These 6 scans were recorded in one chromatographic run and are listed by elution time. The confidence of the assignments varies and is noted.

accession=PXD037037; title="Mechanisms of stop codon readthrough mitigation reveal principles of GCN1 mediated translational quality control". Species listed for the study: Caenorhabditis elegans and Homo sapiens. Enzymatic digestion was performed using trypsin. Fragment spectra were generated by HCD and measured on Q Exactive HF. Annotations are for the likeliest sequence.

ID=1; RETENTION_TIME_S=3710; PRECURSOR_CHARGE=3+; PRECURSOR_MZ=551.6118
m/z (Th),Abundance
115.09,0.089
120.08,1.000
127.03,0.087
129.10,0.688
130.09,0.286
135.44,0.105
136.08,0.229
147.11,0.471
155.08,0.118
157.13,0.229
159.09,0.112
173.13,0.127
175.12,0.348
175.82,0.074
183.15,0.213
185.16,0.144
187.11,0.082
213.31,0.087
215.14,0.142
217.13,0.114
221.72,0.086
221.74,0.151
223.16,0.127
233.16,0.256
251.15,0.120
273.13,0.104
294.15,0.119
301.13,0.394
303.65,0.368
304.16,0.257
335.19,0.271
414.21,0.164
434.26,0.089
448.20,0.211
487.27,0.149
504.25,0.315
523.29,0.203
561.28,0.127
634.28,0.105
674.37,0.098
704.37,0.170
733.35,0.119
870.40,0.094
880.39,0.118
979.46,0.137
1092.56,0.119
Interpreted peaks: y1 at 147.11 | y3 at 335.19 | y4 at 434.26 | y8 at 880.39 | y9 at 979.46 | y10 at 1092.56 | b4 at 561.28 | b5 at 674.37 | y1-H2O at 129.10 | y1-NH3 at 130.09 | a2 at 233.16 | internal YHI at 414.21 | internal FYH at 448.20 | imm(F) at 120.08 | imm(Y) at 136.08
Candidate: LFYHIVDSDEVSTK [85%]
Residues whose order the peaks leave open: L1-H4, D7-E10, S12-T13

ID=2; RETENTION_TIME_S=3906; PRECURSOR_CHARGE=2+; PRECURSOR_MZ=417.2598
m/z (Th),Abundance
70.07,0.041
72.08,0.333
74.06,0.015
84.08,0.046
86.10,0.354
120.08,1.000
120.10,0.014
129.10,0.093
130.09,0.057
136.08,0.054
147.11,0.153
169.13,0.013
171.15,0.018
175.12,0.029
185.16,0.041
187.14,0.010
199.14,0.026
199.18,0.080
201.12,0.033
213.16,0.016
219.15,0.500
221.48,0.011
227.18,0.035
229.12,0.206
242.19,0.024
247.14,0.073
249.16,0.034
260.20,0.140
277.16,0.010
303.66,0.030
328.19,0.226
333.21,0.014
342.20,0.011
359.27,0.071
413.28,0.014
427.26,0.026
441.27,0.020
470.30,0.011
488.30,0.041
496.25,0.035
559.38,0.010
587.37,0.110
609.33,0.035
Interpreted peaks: none made
Candidate: not identified

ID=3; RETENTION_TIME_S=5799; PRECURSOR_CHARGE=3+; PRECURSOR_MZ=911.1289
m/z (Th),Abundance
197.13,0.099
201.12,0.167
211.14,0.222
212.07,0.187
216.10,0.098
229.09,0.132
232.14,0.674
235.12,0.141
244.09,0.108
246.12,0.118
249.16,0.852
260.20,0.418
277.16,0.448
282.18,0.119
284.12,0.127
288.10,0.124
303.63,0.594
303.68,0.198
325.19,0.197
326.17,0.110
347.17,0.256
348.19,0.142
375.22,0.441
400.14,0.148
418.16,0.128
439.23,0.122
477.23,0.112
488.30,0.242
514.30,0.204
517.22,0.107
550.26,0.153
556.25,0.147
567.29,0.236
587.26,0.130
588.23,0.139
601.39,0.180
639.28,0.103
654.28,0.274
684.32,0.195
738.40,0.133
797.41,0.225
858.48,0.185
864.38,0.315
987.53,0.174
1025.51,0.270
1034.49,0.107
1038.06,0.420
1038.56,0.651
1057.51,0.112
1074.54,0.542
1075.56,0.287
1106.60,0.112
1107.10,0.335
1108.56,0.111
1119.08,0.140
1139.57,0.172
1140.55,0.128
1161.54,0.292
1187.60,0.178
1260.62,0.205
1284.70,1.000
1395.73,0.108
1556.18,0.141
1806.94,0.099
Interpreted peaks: none made
Candidate: unknown

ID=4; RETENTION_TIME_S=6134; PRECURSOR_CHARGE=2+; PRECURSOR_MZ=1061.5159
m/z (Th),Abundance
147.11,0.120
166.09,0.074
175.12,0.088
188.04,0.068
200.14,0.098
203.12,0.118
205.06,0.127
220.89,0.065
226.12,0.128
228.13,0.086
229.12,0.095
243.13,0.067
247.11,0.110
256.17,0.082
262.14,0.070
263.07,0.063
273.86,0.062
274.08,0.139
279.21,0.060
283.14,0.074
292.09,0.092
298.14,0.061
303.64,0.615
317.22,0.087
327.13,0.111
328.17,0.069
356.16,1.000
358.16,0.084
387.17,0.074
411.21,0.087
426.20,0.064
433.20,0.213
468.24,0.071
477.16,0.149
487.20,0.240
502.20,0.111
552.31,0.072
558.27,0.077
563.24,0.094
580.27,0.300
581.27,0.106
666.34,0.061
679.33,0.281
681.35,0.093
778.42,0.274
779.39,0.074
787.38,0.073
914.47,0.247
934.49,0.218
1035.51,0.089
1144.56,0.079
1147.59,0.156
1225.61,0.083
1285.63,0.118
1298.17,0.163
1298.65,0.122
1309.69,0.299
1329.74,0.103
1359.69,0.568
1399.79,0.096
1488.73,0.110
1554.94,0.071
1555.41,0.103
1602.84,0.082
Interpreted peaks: none made
Candidate: no reliable match

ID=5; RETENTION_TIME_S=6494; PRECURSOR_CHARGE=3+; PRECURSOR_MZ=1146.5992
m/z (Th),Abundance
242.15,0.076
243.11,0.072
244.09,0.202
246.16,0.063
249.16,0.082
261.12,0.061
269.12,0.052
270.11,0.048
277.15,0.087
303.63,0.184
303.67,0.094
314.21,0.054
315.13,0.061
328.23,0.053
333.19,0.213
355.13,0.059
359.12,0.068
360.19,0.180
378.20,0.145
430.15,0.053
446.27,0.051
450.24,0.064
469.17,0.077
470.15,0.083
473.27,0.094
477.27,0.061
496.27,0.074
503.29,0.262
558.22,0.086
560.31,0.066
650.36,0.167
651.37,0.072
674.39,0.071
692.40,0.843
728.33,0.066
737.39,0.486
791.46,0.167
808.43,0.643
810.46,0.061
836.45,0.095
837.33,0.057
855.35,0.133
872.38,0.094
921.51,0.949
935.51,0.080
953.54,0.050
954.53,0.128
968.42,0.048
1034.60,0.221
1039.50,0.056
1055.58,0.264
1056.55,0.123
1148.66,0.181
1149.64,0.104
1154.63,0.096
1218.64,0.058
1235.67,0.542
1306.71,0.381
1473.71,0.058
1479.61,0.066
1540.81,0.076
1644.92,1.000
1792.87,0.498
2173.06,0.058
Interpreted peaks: none made
Candidate: not identified

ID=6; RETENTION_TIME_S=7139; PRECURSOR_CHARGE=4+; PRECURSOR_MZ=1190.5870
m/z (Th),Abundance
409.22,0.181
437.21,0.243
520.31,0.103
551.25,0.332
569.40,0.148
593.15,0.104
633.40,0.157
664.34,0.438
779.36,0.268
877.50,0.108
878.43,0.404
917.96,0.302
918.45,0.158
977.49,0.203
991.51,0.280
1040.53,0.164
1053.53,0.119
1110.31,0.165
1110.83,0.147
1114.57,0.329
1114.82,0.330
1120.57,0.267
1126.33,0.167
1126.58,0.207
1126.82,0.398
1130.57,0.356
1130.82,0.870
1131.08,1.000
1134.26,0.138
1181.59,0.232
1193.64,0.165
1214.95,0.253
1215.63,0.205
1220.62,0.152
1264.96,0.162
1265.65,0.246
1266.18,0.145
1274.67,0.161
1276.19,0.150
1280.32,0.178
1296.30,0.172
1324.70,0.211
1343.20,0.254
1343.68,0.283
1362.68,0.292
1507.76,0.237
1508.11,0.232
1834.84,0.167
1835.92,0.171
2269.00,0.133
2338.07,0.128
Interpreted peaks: none made
Candidate: unknown